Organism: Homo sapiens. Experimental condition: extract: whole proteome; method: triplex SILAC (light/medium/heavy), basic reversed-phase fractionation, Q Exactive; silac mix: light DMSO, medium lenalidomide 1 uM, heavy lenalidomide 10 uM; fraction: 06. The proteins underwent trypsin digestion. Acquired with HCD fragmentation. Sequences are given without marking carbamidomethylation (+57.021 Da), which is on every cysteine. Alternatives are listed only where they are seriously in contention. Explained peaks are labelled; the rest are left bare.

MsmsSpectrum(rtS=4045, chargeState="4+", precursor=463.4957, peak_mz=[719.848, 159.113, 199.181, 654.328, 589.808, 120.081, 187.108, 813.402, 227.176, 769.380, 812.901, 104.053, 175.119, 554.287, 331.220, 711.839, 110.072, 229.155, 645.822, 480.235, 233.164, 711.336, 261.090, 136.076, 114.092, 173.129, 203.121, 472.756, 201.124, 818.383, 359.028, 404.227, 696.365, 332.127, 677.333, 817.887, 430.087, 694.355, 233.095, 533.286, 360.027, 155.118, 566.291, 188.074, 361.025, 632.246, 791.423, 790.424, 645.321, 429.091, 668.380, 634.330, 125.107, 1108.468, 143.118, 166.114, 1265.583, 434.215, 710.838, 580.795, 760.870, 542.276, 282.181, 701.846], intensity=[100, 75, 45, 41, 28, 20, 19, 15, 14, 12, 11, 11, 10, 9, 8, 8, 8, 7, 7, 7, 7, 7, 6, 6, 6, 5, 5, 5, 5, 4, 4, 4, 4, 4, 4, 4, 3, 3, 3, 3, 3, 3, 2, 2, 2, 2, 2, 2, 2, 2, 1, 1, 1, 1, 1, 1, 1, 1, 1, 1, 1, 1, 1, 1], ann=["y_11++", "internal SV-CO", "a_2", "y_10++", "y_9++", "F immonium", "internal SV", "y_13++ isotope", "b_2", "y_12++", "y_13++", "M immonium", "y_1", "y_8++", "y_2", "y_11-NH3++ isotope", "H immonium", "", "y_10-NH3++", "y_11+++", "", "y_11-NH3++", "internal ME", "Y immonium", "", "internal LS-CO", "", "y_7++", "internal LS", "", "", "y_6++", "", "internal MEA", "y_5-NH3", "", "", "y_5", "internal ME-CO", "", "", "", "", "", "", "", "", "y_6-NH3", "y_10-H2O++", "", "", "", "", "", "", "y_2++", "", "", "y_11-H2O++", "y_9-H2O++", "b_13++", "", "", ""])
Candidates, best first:
- ILSVMEAYHLSFERR (0.99)
Modified residues: none
Molecular formula: C83H131N23O23S
Precursor error: +1.5 ppm
Backbone bonds with an ion: 11 of 14
Source protein: Ankyrin repeat domain-containing protein 27 (ANKRD27, Q96NW4)
Neutral mass: 1849.954 Da